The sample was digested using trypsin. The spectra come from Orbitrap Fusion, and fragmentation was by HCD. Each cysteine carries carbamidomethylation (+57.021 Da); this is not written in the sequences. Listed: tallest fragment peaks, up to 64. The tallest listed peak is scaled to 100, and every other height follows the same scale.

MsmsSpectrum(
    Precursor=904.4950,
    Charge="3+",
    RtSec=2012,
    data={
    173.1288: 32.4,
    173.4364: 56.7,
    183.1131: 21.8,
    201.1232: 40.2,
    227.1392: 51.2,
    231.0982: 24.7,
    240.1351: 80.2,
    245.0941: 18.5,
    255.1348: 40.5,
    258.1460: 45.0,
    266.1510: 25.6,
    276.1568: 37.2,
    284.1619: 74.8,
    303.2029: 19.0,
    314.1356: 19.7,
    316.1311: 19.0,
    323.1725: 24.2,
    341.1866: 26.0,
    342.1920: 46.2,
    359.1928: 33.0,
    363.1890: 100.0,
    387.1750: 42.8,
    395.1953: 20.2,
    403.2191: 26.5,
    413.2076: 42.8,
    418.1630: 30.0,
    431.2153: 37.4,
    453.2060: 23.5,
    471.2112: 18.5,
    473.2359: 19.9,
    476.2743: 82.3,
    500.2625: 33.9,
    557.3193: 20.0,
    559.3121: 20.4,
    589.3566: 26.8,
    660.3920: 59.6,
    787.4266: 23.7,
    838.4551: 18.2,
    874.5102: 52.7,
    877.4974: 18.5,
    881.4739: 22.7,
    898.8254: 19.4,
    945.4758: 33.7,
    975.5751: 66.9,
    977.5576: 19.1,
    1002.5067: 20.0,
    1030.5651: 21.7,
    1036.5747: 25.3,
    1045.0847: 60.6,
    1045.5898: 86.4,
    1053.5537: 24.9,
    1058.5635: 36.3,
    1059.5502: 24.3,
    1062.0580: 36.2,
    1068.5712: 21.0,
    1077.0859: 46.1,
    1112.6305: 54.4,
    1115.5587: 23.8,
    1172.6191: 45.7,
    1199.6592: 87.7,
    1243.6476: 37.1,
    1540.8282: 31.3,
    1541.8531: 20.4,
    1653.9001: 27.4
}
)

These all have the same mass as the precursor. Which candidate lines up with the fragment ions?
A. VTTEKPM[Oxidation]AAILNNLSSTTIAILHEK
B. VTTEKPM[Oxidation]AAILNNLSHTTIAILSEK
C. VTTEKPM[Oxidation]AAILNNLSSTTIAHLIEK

Option: B; peptide: VTTEKPM[Oxidation]AAILNNLSHTTIAILSEK.

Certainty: very high
What each peak is:
- 173.13: a2
- 183.11: b2-H2O
- 201.12: b2
- 231.10: internal TE
- 245.09: internal PM[Oxidation]
- 258.15: y2-H2O
- 276.16: y2
- 284.16: b3-H2O
- 316.13: internal PM[Oxidation]A
- 359.19: internal TEK
- 363.19: y3
- 403.22: a4
- 413.21: b4-H2O
- 431.22: b4
- 473.24: b9²⁺
- 476.27: y4
- 559.31: b5
- 589.36: y5
- 660.39: y6
- 874.51: y8
- 881.47: b9-CH4SO
- 898.83: precursor-NH3³⁺
- 945.48: b9
- 975.58: y9
- 1030.57: a10
- 1045.08: y20-CH4SO²⁺
- 1045.59: y20-CH4SO²⁺ isotope
- 1053.55: b20-NH3²⁺
- 1058.56: b10
- 1062.06: b20²⁺
- 1068.57: y20-NH3²⁺
- 1077.09: y20²⁺
- 1112.63: y10
- 1199.66: y11
- 1540.83: y14
- 1653.90: y15